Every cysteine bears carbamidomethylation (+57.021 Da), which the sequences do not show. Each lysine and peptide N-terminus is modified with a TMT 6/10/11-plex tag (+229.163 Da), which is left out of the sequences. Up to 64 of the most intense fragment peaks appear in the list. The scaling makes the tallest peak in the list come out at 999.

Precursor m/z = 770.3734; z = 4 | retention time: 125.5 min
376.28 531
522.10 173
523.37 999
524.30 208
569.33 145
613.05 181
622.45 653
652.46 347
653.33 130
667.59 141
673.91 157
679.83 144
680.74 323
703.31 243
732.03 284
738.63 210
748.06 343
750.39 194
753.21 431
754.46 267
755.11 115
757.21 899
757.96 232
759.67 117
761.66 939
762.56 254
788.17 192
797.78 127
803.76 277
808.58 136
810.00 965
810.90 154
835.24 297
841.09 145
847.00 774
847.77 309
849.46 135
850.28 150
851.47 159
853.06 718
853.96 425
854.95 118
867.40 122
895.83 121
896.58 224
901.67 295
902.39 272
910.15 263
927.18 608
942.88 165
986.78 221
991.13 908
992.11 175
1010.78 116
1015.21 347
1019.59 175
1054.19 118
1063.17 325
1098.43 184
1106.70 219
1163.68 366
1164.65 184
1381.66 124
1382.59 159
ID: FGHVDQENSPSFMFQGSSNTEFK, high
Modifications: only the fixed ones; Molecular formula: C131[13C]8H202N32[15N]2O43S; Calculated monoisotopic mass: 3077.4595 Da; Bond coverage: 12 of 22; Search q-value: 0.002; Source protein: E3 SUMO-protein ligase RanBP2 (RANBP2, P49792); Location: 1861-1883; Measured neutral mass: 3077.464 Da; Order taken from the database: G2-E7, N8-S9, P10-F12, M13-F14, G16-S17
Annotation:
523.37 y(2)
991.13 b(15)^2
622.45 b(9)^2
927.18 b(14)^2
376.28 y(1)
753.21 y(11)^2 or y(4)
1163.68 b(19)^2
652.46 y(3)
1063.17 b(17)^2
901.67 y(22)^3
1106.70 b(18)^2
524.30 y(2) M+1
788.17 b(12)^2
1098.43 y(8)
522.10 b(7)^2
849.46 y(5)-H2O
653.33 y(3) M+1
867.40 y(5)
1054.19 b(17)-H2O^2

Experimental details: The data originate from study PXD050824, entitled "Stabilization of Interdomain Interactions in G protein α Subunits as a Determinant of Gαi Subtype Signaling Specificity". Species: Homo sapiens. Proteins were subjected to digestion with trypsin. The instrument in this experiment was Orbitrap Fusion; ions were fragmented by CID. The fragment scans are low resolution (about ±0.5 m/z).